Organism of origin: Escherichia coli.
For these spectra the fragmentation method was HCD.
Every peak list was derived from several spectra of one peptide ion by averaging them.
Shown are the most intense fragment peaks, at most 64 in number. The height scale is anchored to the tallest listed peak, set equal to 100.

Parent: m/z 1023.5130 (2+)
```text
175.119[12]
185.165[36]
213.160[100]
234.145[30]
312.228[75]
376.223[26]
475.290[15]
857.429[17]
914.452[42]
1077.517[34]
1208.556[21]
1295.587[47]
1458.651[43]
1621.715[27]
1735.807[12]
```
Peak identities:
  175.119 y(1)
  185.165 a(2)
  213.160 b(2)
  312.228 b(3)
  376.223 internal VLY
  857.429 y(7)
  914.452 y(8)
  1077.517 y(9)
  1208.556 y(10)
  1295.587 y(11)
  1458.651 y(12)
  1621.715 y(13)
Peptide: VLVLYYSMYGHIETMAR
Assignment confidence: 99%
Modified residues: none; Explained intensity: 89%; Bonds covered: 10 of 16; Source protein: NAD(P)H dehydrogenase (quinone) (wrbA, P0A8G6); Residues: 4-20; Taxon: Escherichia coli